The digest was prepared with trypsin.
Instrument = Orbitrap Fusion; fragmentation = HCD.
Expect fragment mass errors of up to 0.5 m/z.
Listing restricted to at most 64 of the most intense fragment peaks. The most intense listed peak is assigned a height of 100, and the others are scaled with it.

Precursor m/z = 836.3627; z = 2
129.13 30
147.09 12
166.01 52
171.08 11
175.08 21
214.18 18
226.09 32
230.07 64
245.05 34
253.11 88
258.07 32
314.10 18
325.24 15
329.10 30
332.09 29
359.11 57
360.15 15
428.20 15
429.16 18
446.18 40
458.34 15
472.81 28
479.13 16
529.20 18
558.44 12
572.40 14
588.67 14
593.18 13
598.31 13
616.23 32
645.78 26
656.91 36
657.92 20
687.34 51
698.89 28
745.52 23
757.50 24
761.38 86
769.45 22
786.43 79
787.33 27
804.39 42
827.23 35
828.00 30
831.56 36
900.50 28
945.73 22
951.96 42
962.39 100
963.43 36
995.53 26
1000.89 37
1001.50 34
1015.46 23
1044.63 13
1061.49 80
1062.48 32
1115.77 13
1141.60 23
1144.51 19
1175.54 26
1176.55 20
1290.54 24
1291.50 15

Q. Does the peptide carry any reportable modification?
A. Negative.

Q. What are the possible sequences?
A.
#1 SSTPKGDMSAVNDESF | 0.99

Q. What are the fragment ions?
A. 147.09 a2 | 166.01 y1 | 175.08 b2 | 253.11 y2 | 258.07 b3-H2O | 446.18 b9++ | 479.13 y4-H2O | 593.18 y5-H2O | 645.78 b13++ | 698.89 y13++ | 804.39 b8 | 827.23 parent-H2O++ | 962.39 b10 | 963.43 b10 isotope | 1061.49 b11 | 1062.48 b11 isotope | 1175.54 b12 | 1176.55 b12 isotope | 1290.54 b13 | 1291.50 b13 isotope

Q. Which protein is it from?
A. RING1 and YY1-binding protein (Rybp, Q8CCI5), residues 213 to 228.